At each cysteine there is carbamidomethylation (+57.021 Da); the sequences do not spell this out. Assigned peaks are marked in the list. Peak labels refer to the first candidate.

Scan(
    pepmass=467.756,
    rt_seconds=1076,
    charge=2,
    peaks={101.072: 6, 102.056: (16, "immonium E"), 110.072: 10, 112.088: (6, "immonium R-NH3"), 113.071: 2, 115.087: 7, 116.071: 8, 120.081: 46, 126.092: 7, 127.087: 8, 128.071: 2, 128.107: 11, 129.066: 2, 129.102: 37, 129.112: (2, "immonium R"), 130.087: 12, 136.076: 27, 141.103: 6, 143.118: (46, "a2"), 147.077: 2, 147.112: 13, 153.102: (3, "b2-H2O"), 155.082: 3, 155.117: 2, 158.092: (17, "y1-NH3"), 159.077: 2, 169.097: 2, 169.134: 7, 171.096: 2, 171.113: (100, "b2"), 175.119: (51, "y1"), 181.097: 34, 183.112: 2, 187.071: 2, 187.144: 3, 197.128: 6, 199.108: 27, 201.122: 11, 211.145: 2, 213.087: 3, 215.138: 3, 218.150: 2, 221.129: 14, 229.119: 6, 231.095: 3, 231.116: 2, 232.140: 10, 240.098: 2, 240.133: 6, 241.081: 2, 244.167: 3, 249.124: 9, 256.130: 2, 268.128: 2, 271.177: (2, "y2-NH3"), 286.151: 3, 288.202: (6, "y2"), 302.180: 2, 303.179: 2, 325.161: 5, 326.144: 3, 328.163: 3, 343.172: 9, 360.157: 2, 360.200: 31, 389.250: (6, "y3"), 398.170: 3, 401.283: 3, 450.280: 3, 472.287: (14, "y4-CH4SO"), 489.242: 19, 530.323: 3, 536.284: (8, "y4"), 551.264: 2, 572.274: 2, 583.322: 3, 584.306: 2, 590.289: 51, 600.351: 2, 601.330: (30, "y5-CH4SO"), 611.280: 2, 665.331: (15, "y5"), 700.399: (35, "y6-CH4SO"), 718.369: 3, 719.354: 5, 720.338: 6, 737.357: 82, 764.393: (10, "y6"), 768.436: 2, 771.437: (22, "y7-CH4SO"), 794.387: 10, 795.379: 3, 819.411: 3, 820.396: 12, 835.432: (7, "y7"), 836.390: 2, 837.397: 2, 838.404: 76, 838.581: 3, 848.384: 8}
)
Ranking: {"VAVEM(ox)TIR": 0.99}
Modifications: oxidation on M5; Elemental formula: C39H71N11O13S; Monoisotopic mass: 933.4954 Da; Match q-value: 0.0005; Taxon: Phaeodactylum tricornutum; Precursor neutral mass: 933.497 Da

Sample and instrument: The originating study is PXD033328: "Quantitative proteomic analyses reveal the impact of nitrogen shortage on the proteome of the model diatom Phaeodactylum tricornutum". This sample is of Phaeodactylum tricornutum origin. Sample conditions: strain: Pt1 CCMP2561; material: cells; time: 7 days. The protein sample was treated with trypsin for digestion. Fragment spectra were generated by HCD and measured on Q Exactive HF.